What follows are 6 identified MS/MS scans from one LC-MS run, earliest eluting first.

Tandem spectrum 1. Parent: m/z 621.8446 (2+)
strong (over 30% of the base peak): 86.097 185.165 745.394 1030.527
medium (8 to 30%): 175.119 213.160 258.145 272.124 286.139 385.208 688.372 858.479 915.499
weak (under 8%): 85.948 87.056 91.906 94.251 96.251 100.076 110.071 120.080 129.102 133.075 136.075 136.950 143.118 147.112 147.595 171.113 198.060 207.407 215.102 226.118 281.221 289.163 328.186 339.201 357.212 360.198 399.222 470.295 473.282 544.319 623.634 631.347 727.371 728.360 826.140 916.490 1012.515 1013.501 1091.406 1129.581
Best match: IVDGIGGSALANR - very high
Theoretical neutral mass: 1241.6728 Da
Intensity explained: 84%
Source protein: Ethanolamine utilization protein (HMP0721_1626, E6MI93)
Peak annotations:
175.12 → y1
289.16 → y2
360.20 → y3
473.28 → y4
544.32 → y5
631.35 → y6
688.37 → y7
745.39 → y8
858.48 → y9
915.50 → y10
1030.53 → y11
213.16 → b2
328.19 → b3
385.21 → b4
728.36 → y8-NH3
1012.52 → y11-H2O
1013.50 → y11-NH3
185.17 → a2
357.21 → a4
143.12 → GI-CO internal
171.11 → GI internal
215.10 → VD internal
272.12 → VDG internal
286.14 → DGI internal
86.10 → Imm-L/I
87.06 → Imm-N

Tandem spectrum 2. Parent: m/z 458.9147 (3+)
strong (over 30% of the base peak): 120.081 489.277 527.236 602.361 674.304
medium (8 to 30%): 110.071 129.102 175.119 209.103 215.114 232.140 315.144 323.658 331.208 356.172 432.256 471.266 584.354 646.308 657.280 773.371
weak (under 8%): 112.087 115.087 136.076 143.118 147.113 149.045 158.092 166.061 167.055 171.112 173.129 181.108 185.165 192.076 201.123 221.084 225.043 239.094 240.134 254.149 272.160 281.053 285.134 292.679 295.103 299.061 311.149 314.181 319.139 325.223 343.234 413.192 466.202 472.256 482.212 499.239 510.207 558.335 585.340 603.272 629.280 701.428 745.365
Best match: AHFGNFVLGTVGR - very high
Theoretical neutral mass: 1373.7204 Da
Intensity explained: 81%
Source protein: Amidophosphoribosyltransferase (HMP0721_1044, E6MGB1)
Peak annotations:
175.12 → y1
232.14 → y2
331.21 → y3
432.26 → y4
489.28 → y5
602.36 → y6
701.43 → y7
209.10 → b2
356.17 → b3
413.19 → b4
527.24 → b5
674.30 → b6
773.37 → b7
158.09 → y1-NH3
215.11 → y2-NH3
314.18 → y3-NH3
471.27 → y5-H2O
584.35 → y6-H2O
585.34 → y6-NH3
292.68 → y6-H2O++
510.21 → b5-NH3
657.28 → b6-NH3
181.11 → a2
499.24 → a5
646.31 → a6
143.12 → LG-CO internal
171.11 → LG internal
173.13 → TV-CO internal
201.12 → TV internal
254.15 → LGT-H2O internal
272.16 → LGT internal
285.13 → HF internal
319.14 → FGN internal
110.07 → Imm-H
112.09 → Imm-R-NH3
120.08 → Imm-F

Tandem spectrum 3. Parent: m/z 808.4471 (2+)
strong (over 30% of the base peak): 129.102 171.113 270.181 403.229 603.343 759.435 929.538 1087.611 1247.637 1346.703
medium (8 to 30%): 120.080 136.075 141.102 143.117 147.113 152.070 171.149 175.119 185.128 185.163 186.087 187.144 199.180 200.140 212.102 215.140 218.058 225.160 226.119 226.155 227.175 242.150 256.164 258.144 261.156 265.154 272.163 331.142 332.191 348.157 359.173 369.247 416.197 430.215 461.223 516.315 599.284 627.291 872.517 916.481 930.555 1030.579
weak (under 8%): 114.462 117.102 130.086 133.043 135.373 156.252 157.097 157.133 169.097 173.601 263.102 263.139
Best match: GIVVC[+57.0215]GTGIGVSIAANK - very high
Theoretical neutral mass: 1614.8763 Da
Intensity explained: 65%
Source protein: Sugar-phosphate isomerase, RpiB/LacA/LacB family (HMP0721_1692, E6MHY7)
Peak annotations:
147.11 → y1
261.16 → y2
332.19 → y3
403.23 → y4
516.32 → y5
603.34 → y6
759.44 → y8
872.52 → y9
929.54 → y10
1030.58 → y11
1087.61 → y12
1247.64 → y13
1346.70 → y14
171.11 → b2
270.18 → b3
369.25 → b4
129.10 → y1-H2O
130.09 → y1-NH3
143.12 → a2
157.10 → GV internal
157.13 → IA-CO internal
185.13 → IA internal
186.09 → AN internal
218.06 → C[+57.0215]G internal
256.16 → IAA internal
359.17 → VVC[+57.0215] internal
416.20 → VVC[+57.0215]G internal
133.04 → Imm-C(cam)

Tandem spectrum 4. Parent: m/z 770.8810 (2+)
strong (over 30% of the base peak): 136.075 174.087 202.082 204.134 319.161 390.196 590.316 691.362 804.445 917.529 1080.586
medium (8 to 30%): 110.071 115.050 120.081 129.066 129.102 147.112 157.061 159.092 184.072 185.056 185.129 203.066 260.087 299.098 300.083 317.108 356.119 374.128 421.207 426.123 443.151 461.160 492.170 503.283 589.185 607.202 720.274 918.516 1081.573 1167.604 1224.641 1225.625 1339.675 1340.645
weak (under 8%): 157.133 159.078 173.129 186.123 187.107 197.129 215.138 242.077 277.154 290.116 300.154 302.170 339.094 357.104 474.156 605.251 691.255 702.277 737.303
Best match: NSDGSYLITSLADGK - very high
Theoretical neutral mass: 1539.7417 Da
Intensity explained: 80%
Source protein: Ricin-type beta-trefoil lectin domain protein (HMP0721_0571, E6MEY8)
Peak annotations:
147.11 → y1
204.13 → y2
319.16 → y3
390.20 → y4
503.28 → y5
590.32 → y6
691.36 → y7
804.45 → y8
917.53 → y9
1080.59 → y10
1167.60 → y11
1224.64 → y12
1339.68 → y13
202.08 → b2
317.11 → b3
374.13 → b4
461.16 → b5
737.30 → b7
129.10 → y1-H2O
186.12 → y2-H2O
187.11 → y2-NH3
184.07 → b2-H2O
185.06 → b2-NH3
299.10 → b3-H2O
300.08 → b3-NH3
356.12 → b4-H2O
357.10 → b4-NH3
443.15 → b5-H2O
607.20 → b6-NH3
720.27 → b7-NH3
174.09 → a2
157.13 → LA-CO internal
185.13 → LA internal
197.13 → IT-H2O internal
203.07 → SD internal
215.14 → IT internal
242.08 → SDG-H2O internal
260.09 → SDG internal
277.15 → YL internal
300.15 → LAD internal
302.17 → ITS internal
421.21 → GSYL internal
136.08 → Imm-Y

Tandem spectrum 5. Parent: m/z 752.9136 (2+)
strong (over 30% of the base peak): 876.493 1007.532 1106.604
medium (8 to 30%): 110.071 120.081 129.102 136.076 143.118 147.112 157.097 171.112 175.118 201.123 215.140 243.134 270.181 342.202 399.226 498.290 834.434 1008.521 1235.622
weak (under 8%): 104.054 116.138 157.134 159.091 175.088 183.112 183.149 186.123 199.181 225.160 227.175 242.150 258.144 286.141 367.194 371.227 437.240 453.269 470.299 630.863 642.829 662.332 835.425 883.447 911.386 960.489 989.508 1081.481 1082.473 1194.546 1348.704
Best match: GVLEVMPFSSGLIR - very high
Theoretical neutral mass: 1503.8119 Da
Intensity explained: 64%
Source protein: Pyridine nucleotide-disulfide oxidoreductase (HMP0721_0957, E6MG24)
Peak annotations:
175.12 → y1
876.49 → y8
1007.53 → y9
1106.60 → y10
157.10 → b2
270.18 → b3
399.23 → b4
498.29 → b5
960.49 → b9
989.51 → y9-H2O
129.10 → a2
371.23 → a4
470.30 → a5
143.12 → GL-CO internal
171.11 → GL internal
199.18 → LI-CO internal
215.14 → LE-CO internal
227.18 → LI internal
243.13 → LE internal
258.14 → SGL internal
342.20 → VLE internal
104.05 → Imm-M
120.08 → Imm-F

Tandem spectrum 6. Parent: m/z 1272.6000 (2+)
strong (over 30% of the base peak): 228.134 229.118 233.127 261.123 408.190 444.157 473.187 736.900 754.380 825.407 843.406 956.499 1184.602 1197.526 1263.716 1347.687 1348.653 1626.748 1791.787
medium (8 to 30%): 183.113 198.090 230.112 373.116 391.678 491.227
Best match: LDDELKELLDYPC[+57.0215]DAPYFTQV - high
Theoretical neutral mass: 2543.1778 Da
Intensity explained: 70%
Source protein: DAK1 domain protein (HMP0721_0976, E6MG43)
Peak annotations:
754.38 → y6
825.41 → y7
1197.53 → y10
229.12 → b2
473.19 → b4
843.41 → b7
956.50 → b8
1184.60 → b10
1347.69 → b11
228.13 → y2-H2O
230.11 → TQ internal
233.13 → YP-CO internal
261.12 → YP internal
373.12 → PC[+57.0215]D internal
408.19 → PYF internal
444.16 → PC[+57.0215]DA internal

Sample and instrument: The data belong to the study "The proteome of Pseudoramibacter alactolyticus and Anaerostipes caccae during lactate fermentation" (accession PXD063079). The study's record names Anaerostipes caccae and Pseudoramibacter alactolyticus. Mid-exponential cell pellets lysed by bead beating in deoxycholate/B-PER, TCA precipitation, reduction/alkylation, trypsin digestion, C18 tip cleanup; label-free nanoLC-MS/MS on Q Exactive, C18, positive mode, Top10 DDA. Conditions of this sample: material: cells; time: mid-exponential phase. The proteins underwent trypsin digestion. The peptide ions were fragmented by HCD; the mass spectrometer was Q Exactive.